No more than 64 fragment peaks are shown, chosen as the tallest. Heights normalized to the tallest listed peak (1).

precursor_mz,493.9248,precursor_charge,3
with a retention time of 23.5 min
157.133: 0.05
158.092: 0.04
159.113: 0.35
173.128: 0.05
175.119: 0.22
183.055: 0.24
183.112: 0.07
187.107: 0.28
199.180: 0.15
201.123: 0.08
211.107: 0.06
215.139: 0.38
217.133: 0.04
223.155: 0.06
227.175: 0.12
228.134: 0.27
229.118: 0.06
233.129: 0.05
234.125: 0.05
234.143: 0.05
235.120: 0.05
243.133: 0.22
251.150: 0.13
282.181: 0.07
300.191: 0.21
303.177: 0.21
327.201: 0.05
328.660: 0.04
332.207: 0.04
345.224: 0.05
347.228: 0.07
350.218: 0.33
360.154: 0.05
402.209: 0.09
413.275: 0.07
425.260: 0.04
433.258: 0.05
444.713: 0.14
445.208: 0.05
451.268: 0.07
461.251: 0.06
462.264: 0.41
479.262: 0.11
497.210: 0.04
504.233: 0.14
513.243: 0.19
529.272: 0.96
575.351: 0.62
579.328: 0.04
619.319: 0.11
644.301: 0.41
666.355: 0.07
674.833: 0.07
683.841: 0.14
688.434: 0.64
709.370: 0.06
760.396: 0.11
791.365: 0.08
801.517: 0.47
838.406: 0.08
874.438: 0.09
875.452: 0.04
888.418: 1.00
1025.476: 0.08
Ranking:
1. LQ[+0.9840]VLHPFDPEQR [0.99]
PTMs: deamidation on Q2
Share of listed intensity explained: 50%
Bond coverage: 9 of 11
From protein: E3 ubiquitin-protein ligase makorin-2 (MKRN2, Q9H000)
Location: 198-209
Ion assignments:
mz,ion
158.092,y1-NH3
175.119,y1
201.123,Q[+0.9840]V-CO internal
215.139,a2
223.155,LH-CO internal
229.118,Q[+0.9840]V internal
235.120,HP internal
243.133,b2
251.150,LH internal
303.177,y2
350.218,VLH internal
360.154,PFD internal
444.713,y7++
479.262,Q[+0.9840]VLH internal
497.210,HPFD internal
504.233,y8-H2O++
513.243,y8++
529.272,y4
619.319,y10++
644.301,y5
674.833,y11-H2O++
683.841,y11++
791.365,y6
888.418,y7
1025.476,y8

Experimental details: Material from Homo sapiens was analysed. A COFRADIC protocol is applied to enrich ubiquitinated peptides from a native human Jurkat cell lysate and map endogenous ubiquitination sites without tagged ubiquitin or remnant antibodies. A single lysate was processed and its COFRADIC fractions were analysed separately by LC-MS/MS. The sample: run type: fraction series; strain: Jurkat; material: cell lysate; extract: ubiquitinated peptides (COFRADIC enrichment); method: Q Exactive. Digested with trypsin. The spectra were recorded with HCD fragmentation.